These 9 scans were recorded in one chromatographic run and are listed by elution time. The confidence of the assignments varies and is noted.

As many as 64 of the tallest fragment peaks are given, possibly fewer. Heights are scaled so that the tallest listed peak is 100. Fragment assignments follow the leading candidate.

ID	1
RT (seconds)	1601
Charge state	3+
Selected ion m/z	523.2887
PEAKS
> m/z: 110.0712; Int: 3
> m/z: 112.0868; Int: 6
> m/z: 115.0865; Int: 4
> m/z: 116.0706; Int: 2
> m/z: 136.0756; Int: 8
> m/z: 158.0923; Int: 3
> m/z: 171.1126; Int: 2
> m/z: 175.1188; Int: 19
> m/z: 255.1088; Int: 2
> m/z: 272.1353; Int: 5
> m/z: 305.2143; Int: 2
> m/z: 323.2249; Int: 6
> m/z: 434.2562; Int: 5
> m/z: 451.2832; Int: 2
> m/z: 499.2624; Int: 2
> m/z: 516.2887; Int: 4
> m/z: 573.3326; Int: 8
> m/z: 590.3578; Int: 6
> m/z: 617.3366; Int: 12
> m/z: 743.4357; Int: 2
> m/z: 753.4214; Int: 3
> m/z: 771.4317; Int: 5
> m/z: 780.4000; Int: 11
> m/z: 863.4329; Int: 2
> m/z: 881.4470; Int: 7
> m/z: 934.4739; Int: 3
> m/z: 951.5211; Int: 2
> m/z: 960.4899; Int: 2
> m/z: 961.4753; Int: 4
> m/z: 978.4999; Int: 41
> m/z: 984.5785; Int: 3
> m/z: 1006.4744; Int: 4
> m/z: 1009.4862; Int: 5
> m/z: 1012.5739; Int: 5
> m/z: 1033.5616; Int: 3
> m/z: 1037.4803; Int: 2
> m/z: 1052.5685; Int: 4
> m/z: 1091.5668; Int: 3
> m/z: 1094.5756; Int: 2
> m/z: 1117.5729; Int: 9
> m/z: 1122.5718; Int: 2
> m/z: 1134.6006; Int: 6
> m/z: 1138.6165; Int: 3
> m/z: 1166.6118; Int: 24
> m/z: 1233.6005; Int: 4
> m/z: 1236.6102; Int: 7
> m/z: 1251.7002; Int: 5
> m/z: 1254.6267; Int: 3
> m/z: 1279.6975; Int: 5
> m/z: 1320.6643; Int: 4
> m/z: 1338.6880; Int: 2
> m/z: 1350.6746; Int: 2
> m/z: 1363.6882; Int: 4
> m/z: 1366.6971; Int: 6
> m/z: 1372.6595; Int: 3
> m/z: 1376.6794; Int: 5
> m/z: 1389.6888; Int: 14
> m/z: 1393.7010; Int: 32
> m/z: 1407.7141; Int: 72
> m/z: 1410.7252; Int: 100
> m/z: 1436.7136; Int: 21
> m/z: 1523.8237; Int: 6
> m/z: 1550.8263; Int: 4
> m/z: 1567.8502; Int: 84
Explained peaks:
immonium R-NH3	112.0868
immonium Y	136.0756
y_1-NH3	158.0923
y_1	175.1188
y_2-NH3	272.1353
cleaved tag	305.2143
b_1	434.2562
y_4-NH3	499.2624
y_4	516.2887
b_2-NH3	573.3326
b_2	590.3578
y_5	617.3366
b_4-NH3	771.4317
y_6	780.4000
y_7-H2O	863.4329
y_7	881.4470
b_5	951.5211
y_8-H2O	960.4899
y_8-NH3	961.4753
y_8	978.4999
b_6	1052.5685
y_9-NH3	1117.5729
y_9	1134.6006
a_7	1138.6165
b_7	1166.6118
a_8	1251.7002
b_8	1279.6975
prec	1567.8502
Peptide candidates:
1. (+304.21)-ERPTYTNLNR (prob. 99%)
Monoisotopic mass: 1566.8439 Da; Precursor mass error: +0.2 ppm; Explained intensity: 46%; Bonds covered: 9 of 9; Observed mass: 1566.844 Da

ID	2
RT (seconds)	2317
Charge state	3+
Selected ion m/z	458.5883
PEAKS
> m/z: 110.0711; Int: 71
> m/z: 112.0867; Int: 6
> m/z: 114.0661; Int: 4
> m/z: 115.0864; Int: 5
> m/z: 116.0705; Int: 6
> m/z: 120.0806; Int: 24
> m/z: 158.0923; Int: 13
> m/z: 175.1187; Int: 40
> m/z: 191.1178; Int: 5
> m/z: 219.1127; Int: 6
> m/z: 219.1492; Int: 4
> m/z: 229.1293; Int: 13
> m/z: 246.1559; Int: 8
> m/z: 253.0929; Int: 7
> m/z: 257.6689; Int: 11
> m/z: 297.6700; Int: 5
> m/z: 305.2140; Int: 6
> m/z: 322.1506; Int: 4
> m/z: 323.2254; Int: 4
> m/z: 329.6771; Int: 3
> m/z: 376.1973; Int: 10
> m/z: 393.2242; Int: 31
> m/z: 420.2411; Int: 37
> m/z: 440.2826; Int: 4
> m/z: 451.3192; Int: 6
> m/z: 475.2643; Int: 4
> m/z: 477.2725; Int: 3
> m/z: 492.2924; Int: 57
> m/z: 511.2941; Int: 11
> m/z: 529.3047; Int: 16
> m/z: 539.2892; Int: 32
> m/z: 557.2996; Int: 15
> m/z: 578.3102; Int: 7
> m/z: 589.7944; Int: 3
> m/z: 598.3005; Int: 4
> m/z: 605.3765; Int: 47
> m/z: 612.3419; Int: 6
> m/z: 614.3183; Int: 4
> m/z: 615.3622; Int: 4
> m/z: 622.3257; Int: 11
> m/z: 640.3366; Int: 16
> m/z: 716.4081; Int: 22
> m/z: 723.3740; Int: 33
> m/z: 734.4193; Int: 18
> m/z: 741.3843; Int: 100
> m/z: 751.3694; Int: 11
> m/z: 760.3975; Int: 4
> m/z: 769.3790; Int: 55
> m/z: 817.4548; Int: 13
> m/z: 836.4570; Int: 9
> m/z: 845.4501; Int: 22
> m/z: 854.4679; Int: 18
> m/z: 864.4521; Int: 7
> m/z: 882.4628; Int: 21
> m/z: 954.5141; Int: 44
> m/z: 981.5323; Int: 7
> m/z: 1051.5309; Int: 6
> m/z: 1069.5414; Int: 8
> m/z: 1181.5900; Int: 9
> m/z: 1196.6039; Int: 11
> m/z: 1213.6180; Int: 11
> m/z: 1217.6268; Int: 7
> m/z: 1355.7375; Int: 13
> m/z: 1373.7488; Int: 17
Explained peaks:
immonium H	110.0711
immonium R-NH3	112.0867
immonium F	120.0806
y_1-NH3	158.0923
y_1	175.1187
internal FA-CO	191.1178
internal FA	219.1127
y_2-NH3	229.1293
y_2	246.1559
cleaved tag	305.2140
y_3-NH3	376.1973
y_3	393.2242
b_1	420.2411
y_4-NH3	475.2643
y_4	492.2924
a_2	529.3047
b_2-H2O	539.2892
b_2	557.2996
y_5	605.3765
a_3	612.3419
b_3-H2O	622.3257
b_3	640.3366
y_6-H2O	716.4081
y_6	734.4193
a_4	741.3843
b_4-H2O	751.3694
b_4	769.3790
y_7	817.4548
a_5	854.4679
b_5-H2O	864.4521
b_5	882.4628
y_8	954.5141
b_6	981.5323
prec	1373.7488
Peptide candidates:
1. (+304.21)-DHT(-18.01)EIVFAR (prob. 90%)
Monoisotopic mass: 1372.7424 Da; Precursor mass error: +0.5 ppm; Explained intensity: 78%; Bonds covered: 8 of 8; Observed mass: 1372.743 Da

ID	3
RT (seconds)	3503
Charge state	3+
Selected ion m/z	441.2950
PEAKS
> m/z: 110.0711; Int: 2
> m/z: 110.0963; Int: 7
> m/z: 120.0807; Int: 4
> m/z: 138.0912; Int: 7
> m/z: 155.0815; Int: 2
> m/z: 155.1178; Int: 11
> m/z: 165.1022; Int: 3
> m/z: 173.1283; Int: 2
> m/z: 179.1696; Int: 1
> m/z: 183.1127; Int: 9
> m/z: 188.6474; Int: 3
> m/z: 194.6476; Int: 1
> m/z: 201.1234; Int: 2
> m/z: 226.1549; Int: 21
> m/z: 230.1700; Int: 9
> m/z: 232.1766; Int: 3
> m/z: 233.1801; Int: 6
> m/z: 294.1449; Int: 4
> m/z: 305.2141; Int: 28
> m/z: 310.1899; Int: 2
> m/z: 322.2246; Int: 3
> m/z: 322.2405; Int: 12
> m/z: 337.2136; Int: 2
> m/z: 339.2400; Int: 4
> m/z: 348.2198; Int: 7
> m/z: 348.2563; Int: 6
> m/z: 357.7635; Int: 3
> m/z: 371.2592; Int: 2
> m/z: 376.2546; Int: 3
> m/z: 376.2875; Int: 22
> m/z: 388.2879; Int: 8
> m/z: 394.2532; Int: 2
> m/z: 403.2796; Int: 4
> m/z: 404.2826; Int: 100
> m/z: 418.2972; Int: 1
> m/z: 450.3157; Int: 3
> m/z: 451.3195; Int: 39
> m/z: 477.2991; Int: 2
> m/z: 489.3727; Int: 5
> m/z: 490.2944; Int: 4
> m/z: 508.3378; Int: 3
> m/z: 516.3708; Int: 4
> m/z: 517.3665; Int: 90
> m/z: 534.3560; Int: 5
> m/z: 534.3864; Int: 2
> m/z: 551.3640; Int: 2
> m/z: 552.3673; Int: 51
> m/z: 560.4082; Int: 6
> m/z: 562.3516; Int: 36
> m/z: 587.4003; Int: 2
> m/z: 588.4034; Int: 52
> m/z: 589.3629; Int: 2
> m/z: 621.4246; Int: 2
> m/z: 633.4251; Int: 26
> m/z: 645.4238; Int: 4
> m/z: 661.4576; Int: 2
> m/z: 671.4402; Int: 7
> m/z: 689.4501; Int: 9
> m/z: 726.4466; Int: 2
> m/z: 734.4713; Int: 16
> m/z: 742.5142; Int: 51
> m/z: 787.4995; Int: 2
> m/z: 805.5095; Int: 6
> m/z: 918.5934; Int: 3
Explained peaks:
internal VT(-18.01)-CO	155.1178
internal VT(-18.01)-H2O	165.1022
internal TV-CO	173.1283
internal VT(-18.01)	183.1127
internal TV	201.1234
cleaved tag	305.2141
a_1	376.2875
y_5-H2O^2	394.2532
b_1	404.2826
y_1	451.3195
a_2	489.3727
b_2	517.3665
y_2	534.3560
a_3	560.4082
b_3	588.4034
y_3	633.4251
a_4	661.4576
b_4-H2O	671.4402
b_4	689.4501
y_4	734.4713
y_5-H2O	787.4995
y_5	805.5095
y_6	918.5934
Peptide candidates:
1. (+304.21)-VLATVT(-18.01)K(+304.21) (prob. 15%)
2. (+304.21)-VLAT(-18.01)VTK(+304.21) (prob. 10%)
The doubt is over which residue is modified.
Observed mass: 1320.863 Da

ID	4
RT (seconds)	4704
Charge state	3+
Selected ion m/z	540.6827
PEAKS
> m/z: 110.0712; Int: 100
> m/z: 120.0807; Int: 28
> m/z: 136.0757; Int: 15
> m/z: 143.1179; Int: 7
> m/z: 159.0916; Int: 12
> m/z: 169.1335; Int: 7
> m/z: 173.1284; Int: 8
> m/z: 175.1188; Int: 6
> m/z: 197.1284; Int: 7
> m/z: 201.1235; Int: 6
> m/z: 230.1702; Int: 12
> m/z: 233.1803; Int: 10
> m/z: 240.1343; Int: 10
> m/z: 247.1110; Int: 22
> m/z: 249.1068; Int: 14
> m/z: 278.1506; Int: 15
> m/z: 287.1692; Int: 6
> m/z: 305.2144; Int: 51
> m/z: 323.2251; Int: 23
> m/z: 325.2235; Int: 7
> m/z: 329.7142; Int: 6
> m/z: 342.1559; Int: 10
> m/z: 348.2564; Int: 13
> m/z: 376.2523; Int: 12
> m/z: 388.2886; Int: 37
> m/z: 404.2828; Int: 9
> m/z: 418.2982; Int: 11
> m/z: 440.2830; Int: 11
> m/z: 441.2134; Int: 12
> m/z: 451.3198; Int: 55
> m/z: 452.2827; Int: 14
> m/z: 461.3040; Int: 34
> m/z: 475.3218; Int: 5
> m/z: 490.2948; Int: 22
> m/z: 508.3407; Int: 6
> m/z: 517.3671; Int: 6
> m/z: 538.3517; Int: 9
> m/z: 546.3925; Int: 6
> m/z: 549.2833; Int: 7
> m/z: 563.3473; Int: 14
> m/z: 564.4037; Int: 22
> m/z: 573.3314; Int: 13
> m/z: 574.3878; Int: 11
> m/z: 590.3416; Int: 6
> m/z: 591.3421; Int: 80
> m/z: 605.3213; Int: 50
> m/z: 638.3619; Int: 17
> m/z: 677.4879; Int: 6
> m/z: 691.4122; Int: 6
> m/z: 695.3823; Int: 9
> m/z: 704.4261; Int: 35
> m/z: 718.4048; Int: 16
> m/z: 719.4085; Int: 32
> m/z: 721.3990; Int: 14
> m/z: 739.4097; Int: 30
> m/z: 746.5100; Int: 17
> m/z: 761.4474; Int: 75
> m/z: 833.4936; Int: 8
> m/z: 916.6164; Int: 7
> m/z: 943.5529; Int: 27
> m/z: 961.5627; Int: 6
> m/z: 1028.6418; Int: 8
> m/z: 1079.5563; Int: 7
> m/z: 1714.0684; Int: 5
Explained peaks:
internal GIS(-18.01)	240.1343
cleaved tag	305.2144
a_1	348.2564
b_1	376.2523
y_1	451.3198
b_2	490.2948
y_2-H2O	546.3925
a_3	563.3473
y_2	564.4037
b_3-H2O	573.3314
b_3	591.3421
y_3	677.4879
b_4	704.4261
y_4	746.5100
b_5	761.4474
y_6	916.6164
b_7	943.5529
Peptide candidates:
1. (+304.21)-ANTIGIS(-18.01)LIK(+304.21) (prob. 90%)
Monoisotopic mass: 1619.0267 Da; Precursor mass error: -0.3 ppm; Explained intensity: 40%; Bonds covered: 9 of 9; Observed mass: 1619.026 Da

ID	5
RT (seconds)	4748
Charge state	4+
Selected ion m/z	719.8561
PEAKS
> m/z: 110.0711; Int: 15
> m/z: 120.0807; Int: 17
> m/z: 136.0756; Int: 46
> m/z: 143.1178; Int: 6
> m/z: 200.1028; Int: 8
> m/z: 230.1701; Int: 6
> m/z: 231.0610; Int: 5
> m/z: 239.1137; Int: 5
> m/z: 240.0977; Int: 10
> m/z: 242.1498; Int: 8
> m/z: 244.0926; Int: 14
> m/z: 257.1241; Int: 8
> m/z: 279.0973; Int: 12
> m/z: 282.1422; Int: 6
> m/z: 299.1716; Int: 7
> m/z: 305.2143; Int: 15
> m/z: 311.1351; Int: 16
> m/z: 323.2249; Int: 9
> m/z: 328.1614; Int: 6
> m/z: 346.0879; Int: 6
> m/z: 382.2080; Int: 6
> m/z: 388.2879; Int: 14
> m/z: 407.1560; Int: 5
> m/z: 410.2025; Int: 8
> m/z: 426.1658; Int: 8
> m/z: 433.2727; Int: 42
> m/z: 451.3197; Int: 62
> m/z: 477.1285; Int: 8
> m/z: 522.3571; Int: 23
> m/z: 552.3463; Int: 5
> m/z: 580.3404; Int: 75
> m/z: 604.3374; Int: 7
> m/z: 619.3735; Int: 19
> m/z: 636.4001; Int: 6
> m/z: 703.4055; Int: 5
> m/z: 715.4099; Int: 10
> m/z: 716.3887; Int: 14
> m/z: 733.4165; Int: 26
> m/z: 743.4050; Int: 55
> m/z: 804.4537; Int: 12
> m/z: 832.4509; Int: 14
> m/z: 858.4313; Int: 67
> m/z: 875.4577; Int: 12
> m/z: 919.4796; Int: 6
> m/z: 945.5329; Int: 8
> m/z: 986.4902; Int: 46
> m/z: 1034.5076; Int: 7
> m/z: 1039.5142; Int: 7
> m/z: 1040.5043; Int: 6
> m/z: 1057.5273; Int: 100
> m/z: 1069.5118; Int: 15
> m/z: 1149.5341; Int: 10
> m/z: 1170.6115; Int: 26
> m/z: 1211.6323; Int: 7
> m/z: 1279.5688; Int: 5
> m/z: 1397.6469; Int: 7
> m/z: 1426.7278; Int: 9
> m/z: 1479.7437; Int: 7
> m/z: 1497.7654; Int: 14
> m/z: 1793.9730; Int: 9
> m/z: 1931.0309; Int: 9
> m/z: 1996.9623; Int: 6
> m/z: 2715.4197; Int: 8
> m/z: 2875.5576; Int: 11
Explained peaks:
immonium F	120.0807
immonium Y	136.0756
internal QA	200.1028
internal DD	231.0610
internal LQ	242.1498
internal DQ	244.0926
internal QQ	257.1241
internal YD	279.0973
internal QAV	299.1716
cleaved tag	305.2143
internal QQA	328.1614
internal DDD	346.0879
internal YDQ	407.1560
internal FYD	426.1658
b_1	433.2727
y_1	451.3197
internal MDDD	477.1285
y_2	522.3571
a_2	552.3463
b_2	580.3404
y_3-NH3	619.3735
y_3	636.4001
a_3	715.4099
y_4-NH3	716.3887
y_4	733.4165
b_3	743.4050
y_5	804.4537
b_4	858.4313
y_6	919.4796
b_5	986.4902
y_7	1034.5076
b_6-H2O	1039.5142
b_6-NH3	1040.5043
b_6	1057.5273
y_8	1149.5341
b_7	1170.6115
b_9	1426.7278
b_10-H2O	1479.7437
b_10	1497.7654
Peptide candidates:
1. (+304.21)-QFYDQALQQAVMDDDAN(-17.03)NAK(+304.21) (prob. 65%)
2. (+304.21)-QFYDQALQQAVMDDDANN(-17.03)AK(+304.21) (prob. 10%)
The doubt is over which residue is modified.
Observed mass: 2875.395 Da

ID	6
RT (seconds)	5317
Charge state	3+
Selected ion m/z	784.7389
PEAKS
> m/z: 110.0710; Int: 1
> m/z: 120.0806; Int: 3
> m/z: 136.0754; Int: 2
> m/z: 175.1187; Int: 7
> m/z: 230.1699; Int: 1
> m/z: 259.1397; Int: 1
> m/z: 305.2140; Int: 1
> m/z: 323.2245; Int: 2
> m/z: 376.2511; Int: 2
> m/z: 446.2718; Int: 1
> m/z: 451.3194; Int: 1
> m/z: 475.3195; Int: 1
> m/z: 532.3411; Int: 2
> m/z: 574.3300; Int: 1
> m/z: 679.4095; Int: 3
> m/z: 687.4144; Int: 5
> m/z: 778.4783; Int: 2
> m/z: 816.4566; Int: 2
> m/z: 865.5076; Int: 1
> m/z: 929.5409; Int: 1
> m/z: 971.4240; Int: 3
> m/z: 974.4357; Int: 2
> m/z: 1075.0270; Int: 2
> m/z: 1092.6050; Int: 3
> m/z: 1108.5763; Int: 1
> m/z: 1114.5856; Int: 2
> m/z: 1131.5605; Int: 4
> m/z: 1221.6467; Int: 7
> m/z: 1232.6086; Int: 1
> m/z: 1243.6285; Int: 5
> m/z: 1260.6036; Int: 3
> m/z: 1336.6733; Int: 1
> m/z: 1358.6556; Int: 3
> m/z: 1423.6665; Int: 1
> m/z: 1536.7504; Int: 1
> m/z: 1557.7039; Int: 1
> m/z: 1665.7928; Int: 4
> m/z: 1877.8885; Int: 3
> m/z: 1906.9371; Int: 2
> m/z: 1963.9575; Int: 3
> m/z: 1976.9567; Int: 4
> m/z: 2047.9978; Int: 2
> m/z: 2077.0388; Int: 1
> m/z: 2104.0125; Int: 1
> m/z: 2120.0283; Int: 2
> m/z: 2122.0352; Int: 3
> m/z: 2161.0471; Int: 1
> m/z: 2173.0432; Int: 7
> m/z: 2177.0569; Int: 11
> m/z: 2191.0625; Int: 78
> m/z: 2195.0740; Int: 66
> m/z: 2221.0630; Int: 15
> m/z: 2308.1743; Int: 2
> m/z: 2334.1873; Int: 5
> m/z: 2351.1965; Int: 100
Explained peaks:
immonium F	120.0806
immonium Y	136.0754
y_1	175.1187
y_2-NH3	259.1397
cleaved tag	305.2140
b_1	376.2511
y_4	446.2718
b_2	475.3195
b_3	532.3411
y_5	574.3300
b_4	679.4095
y_6	687.4144
b_5	778.4783
y_7	816.4566
b_6	865.5076
y_8	929.5409
y_9	1092.6050
b_8	1131.5605
y_10	1221.6467
a_9	1232.6086
b_9	1260.6036
y_11	1358.6556
b_10	1423.6665
b_11	1536.7504
y_13-NH3	1557.7039
b_12	1665.7928
y_16	1877.8885
b_14	1906.9371
b_15	1963.9575
y_17	1976.9567
b_16	2077.0388
b_17-NH3	2161.0471
Peptide candidates:
1. (+304.21)-AVGFVSEDEYLEIQGITR with a sodium ion in place of a proton (+21.982 Da); the site is not settled (prob. 90%)
Observed mass: 2351.195 Da

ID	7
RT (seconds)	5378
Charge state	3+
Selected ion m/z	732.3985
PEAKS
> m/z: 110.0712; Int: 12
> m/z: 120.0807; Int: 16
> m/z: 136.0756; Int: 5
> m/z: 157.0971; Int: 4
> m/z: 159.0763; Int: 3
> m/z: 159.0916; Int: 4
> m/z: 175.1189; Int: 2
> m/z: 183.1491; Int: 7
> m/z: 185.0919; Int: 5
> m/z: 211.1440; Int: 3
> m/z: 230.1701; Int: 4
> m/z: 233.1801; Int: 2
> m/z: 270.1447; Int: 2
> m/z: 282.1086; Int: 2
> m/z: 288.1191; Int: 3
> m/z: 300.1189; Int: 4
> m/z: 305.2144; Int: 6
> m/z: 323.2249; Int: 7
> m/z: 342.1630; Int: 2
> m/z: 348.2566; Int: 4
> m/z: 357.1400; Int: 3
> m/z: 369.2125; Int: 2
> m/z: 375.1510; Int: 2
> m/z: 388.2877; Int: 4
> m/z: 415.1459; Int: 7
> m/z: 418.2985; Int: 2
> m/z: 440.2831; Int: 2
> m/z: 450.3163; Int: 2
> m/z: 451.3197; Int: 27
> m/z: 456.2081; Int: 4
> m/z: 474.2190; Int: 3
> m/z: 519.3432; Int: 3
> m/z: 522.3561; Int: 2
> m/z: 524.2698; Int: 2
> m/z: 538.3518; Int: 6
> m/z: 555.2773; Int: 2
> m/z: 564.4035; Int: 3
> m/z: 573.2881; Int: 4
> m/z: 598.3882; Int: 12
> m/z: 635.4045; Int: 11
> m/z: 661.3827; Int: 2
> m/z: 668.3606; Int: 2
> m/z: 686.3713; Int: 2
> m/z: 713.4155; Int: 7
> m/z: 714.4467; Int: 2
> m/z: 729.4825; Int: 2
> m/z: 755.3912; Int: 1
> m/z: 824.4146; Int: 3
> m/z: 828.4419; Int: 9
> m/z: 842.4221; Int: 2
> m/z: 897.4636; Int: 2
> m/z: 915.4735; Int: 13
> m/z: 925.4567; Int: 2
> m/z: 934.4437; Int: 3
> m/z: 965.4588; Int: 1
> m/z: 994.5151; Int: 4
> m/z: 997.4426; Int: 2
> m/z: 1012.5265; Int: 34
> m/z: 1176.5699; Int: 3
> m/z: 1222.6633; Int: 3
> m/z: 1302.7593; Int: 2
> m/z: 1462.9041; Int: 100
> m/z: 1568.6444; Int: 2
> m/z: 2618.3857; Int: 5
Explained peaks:
immonium F	120.0807
b_2	159.0763
internal PSD-H2O	282.1086
b_3	288.1191
internal PSD	300.1189
cleaved tag	305.2144
b_4-H2O	357.1400
b_4	375.1510
internal PSDD	415.1459
y_1	451.3197
b_5-H2O	456.2081
b_5	474.2190
b_6-H2O	555.2773
b_6	573.2881
y_2	598.3882
b_7-H2O	668.3606
b_7	686.3713
y_3	713.4155
b_8-H2O	755.3912
y_4	828.4419
b_9-H2O	842.4221
y_5-H2O	897.4636
y_5	915.4735
y_6-H2O	994.5151
y_6	1012.5265
y_8	1222.6633
Peptide candidates:
1. TGESVVLSSIPLPSDDFK(+304.21) (prob. 99%)
Monoisotopic mass: 2194.1694 Da; Precursor mass error: +2.0 ppm; Explained intensity: 44%; Bonds covered: 13 of 17; Observed mass: 2194.174 Da

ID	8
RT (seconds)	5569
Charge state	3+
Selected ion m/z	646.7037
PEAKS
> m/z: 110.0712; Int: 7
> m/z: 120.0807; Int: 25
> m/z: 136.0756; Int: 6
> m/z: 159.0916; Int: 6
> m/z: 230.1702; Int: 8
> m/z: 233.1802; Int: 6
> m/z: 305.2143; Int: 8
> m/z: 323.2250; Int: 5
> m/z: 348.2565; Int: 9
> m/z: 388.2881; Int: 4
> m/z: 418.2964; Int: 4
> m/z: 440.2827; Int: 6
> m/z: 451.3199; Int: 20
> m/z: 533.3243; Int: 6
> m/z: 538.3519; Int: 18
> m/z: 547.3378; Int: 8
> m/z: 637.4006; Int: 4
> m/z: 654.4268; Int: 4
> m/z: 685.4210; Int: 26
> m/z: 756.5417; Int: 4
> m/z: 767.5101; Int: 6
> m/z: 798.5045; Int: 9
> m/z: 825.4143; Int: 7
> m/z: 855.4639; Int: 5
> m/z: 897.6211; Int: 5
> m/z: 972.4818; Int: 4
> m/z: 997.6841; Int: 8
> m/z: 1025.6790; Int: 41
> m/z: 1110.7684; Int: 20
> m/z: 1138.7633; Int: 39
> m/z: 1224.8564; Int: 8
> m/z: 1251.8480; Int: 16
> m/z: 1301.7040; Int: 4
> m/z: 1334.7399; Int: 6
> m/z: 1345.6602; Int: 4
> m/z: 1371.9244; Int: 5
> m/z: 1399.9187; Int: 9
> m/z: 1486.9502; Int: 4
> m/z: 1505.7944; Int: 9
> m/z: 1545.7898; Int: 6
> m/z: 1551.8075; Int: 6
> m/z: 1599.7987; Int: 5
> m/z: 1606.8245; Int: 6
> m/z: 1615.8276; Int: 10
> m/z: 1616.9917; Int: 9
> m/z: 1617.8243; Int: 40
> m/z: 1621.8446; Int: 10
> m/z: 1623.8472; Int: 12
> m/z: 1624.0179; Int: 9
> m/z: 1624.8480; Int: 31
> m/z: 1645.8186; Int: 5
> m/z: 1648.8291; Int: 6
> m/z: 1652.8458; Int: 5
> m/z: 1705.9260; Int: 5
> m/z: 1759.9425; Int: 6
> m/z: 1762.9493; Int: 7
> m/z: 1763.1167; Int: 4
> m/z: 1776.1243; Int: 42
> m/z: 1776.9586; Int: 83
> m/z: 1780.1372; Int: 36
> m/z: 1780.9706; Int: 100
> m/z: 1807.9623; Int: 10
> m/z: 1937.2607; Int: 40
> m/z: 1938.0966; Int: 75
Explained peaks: no ion series assigned
Peptide candidates: unidentified
Observed mass: 1937.089 Da

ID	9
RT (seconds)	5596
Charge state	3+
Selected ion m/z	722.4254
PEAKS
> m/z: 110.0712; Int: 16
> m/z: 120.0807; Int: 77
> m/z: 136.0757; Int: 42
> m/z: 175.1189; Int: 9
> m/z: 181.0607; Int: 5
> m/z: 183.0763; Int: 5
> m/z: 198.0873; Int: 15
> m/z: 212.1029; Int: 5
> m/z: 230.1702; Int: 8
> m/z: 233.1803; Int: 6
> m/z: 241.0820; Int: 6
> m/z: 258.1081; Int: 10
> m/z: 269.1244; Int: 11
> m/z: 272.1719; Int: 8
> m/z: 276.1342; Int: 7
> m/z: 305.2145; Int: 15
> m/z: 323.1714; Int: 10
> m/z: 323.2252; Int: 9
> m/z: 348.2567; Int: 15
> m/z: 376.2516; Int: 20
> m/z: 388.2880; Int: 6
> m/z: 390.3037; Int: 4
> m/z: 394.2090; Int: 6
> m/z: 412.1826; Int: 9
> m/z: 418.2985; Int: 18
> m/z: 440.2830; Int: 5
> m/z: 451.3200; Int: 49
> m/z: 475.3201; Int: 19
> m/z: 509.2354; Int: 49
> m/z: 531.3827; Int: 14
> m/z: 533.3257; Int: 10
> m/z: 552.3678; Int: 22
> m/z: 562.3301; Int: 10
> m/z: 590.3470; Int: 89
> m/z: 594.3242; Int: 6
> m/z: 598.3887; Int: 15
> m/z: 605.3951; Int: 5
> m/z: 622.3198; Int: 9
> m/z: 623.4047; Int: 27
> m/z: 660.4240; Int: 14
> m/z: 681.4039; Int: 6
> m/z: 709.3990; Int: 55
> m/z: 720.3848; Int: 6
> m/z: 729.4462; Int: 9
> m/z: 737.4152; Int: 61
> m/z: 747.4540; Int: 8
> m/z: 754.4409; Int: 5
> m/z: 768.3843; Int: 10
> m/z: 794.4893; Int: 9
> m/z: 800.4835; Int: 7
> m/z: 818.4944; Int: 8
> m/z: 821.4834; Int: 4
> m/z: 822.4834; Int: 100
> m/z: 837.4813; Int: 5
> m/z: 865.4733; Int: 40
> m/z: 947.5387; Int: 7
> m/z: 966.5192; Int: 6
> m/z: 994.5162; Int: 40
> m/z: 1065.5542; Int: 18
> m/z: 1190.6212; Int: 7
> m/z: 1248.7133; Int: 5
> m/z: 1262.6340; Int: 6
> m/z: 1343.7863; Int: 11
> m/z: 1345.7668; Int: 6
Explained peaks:
immonium F	120.0807
cleaved tag	305.2145
internal PPQ	323.1714
a_1	348.2567
b_1	376.2516
internal PPQA	394.2090
internal PQAD	412.1826
y_1	451.3200
internal PPQAD	509.2354
y_2	552.3678
b_2	562.3301
y_3-H2O	605.3951
internal PPQADI	622.3198
y_3	623.4047
a_3	681.4039
b_3	709.3990
a_4	794.4893
b_4	822.4834
y_10	1343.7863
Peptide candidates:
1. (+304.21)-AWFLPPQADIVATK(+304.21) (prob. 99%)
Monoisotopic mass: 2164.2542 Da; Precursor mass error: +0.1 ppm; Explained intensity: 45%; Bonds covered: 7 of 13; Observed mass: 2164.254 Da

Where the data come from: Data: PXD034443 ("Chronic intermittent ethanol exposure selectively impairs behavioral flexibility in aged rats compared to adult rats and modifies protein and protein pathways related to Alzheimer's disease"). Sample source (organism): Rattus norvegicus. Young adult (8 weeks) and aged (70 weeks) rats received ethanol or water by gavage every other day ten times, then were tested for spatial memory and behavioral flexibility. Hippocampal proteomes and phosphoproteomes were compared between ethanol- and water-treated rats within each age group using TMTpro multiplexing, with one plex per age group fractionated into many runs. Experimental condition: material: hippocampus; time: aged (70 weeks old at start); tmt mix: ethanol gavage and water gavage rats; fraction: 19. Digestion was done with trypsin. Data acquired on Q Exactive HF.